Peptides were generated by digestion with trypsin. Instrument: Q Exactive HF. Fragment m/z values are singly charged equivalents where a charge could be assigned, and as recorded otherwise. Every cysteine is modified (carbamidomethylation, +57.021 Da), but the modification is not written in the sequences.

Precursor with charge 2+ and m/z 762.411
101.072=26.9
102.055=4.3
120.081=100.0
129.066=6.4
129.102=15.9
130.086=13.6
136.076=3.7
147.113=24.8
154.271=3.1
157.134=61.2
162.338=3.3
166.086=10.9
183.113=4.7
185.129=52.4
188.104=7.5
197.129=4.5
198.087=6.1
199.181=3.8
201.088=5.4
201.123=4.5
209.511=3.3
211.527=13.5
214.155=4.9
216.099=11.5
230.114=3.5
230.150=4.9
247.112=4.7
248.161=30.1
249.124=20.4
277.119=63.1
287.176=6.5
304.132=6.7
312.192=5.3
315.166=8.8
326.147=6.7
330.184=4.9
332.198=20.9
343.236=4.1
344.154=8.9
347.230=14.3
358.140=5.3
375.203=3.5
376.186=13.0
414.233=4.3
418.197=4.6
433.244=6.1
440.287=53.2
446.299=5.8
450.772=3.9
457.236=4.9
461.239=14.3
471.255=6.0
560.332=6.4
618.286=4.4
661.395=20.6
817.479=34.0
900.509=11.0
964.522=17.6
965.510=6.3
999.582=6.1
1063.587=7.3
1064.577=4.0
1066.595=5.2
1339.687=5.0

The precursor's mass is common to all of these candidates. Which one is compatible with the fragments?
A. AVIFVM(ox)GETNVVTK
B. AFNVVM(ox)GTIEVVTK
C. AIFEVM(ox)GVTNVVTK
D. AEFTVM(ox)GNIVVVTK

(C)
The b and y ion matches total 6 for A, 4 for B, 13 for C and 5 for D.

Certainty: firm
Labelled peaks: imm(F) 120.08, int FE 277.12, a2 157.13, b2 185.13, y8 817.48, y2 248.16, y1 147.11, b3 332.20, y6 661.40, int FE-CO 249.12, y9 964.52, y1-H2O 129.10, b4 461.24, y3 347.23, y1-NH3 130.09, int FEV 376.19, int TN 216.10, int VTN 315.17, int TN-CO 188.10, y10 1063.59, int VM(ox)G 304.13, y5 560.33, a4 433.24, y10-CH4SO 999.58, int TN-H2O 198.09, y4 446.30, y12 1339.69, y2-H2O 230.15, int VM(ox) 247.11, int VT-H2O 183.11, int VT 201.12, imm(E) 102.06, int VTNV 414.23